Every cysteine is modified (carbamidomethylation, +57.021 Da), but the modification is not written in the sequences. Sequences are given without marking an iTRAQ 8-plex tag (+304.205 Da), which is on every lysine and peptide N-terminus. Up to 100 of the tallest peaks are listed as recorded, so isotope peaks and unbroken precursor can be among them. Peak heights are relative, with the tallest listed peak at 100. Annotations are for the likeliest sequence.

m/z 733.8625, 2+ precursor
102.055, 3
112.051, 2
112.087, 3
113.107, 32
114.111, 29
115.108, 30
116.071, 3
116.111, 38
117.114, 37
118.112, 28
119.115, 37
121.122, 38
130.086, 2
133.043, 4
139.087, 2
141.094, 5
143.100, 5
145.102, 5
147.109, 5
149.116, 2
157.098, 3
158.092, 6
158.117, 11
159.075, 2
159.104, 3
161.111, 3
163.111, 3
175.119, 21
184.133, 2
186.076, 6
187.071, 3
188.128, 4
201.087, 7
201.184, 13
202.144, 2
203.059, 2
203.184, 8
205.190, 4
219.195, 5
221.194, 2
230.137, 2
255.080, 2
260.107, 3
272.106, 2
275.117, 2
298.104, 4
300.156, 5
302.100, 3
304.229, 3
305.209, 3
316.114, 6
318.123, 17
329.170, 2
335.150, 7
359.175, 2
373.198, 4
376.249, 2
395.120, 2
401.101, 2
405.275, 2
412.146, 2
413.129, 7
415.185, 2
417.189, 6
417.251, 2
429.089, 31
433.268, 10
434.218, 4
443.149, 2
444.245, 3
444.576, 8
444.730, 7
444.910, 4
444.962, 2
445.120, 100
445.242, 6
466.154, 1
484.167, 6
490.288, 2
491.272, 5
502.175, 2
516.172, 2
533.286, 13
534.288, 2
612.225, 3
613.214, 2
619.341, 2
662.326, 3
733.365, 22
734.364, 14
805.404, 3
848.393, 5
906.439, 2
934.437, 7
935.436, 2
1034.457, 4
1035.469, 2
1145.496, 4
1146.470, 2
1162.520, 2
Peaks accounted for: 175.119 [y1], 335.150 [y2], 434.218 [y3], 533.286 [y4], 662.326 [y5], 848.393 [y7], 1034.457 [y9], 433.268 [b1], 490.288 [b2], 619.341 [b3], 805.404 [b5], 934.437 [b6], 158.092 [y1-NH3], 318.123 [y2-NH3], 417.189 [y3-NH3], 405.275 [a1], 906.439 [a6], 298.104 [internal EDA-H2O], 300.156 [internal AEV], 302.100 [internal GED], 316.114 [internal EDA], 359.175 [internal VVC], 415.185 [internal DAEV], 102.055 [immonium E], 112.087 [immonium R-NH3], 133.043 [immonium C(cam)], 305.209 [cleaved tag], 113.107 [reporter], 114.111 [reporter], 115.108 [reporter], 116.111 [reporter], 117.114 [reporter], 118.112 [reporter], 119.115 [reporter], 121.122 [reporter], 534.288 [y4 13C], 935.436 [b6 13C], 1035.469 [y9 13C]
Suggested sequence: QGEDAEVVCR, probability 99%
Modifications: only the fixed ones | Calculated monoisotopic mass: 1465.7138 Da | Bonds covered: 8 of 9 | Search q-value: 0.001 | From protein: Neural cell adhesion molecule 2 (Ncam2, Q6RKB3) | Location: 128-137 | Observed mass: 1465.710 Da

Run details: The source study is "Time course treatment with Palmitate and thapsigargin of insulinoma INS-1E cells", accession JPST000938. The sample under study is from Rattus rattus. Experimental condition: material: INS-1E insulinoma cells; strain: INS-1E. Proteins were proteolysed with trypsin. The mass spectrometer used was LTQ Orbitrap Velos, with HCD as the fragmentation method.